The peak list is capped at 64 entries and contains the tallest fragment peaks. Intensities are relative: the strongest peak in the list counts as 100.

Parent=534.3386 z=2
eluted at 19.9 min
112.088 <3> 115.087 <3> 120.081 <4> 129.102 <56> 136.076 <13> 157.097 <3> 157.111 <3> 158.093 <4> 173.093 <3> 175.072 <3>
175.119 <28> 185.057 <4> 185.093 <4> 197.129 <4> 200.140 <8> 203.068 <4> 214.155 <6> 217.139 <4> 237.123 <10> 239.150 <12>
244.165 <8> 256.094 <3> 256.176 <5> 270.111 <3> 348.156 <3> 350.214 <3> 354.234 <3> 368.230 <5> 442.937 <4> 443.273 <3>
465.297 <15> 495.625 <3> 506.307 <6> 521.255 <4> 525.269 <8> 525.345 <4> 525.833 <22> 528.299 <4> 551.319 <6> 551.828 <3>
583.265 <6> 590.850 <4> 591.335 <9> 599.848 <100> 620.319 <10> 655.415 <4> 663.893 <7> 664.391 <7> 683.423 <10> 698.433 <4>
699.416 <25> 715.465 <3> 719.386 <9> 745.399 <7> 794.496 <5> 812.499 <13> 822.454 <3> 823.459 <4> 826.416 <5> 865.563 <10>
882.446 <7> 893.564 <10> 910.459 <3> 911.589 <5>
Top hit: VRIPLQSVR - confident
Molecular formula: C47H86N16O12 | Error: +1.4 ppm | Explained intensity: 25% | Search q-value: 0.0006 | Source protein: LamG domain-containing protein (Amuc_1989, B2UNT4) | Position in protein: 445-453 | Organism: Akkermansia muciniphila | Measured neutral mass: 1066.663 Da
Peak labels: [(112.088, "imm R-NH3"), (158.093, "y1-NH3"), (175.119, "y1"), (239.150, "b2-NH3"), (256.176, "b2"), (350.214, "y6²⁺"), (354.234, "b6²⁺"), (525.833, "precursor-NH3²⁺"), (699.416, "y6"), (794.496, "b7"), (812.499, "y7"), (865.563, "a8"), (893.564, "b8")]

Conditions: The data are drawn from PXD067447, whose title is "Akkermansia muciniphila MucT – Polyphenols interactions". Sampled organism(s): Akkermansia muciniphila ATCC BAA-835. The sample: strain: MucT (ATCC BAA-835); material: cells; medium: basal medium; treatment: vehicle control; time: 12 h. The digest was prepared with trypsin. How were the spectra acquired? On Orbitrap Exploris 480, using HCD.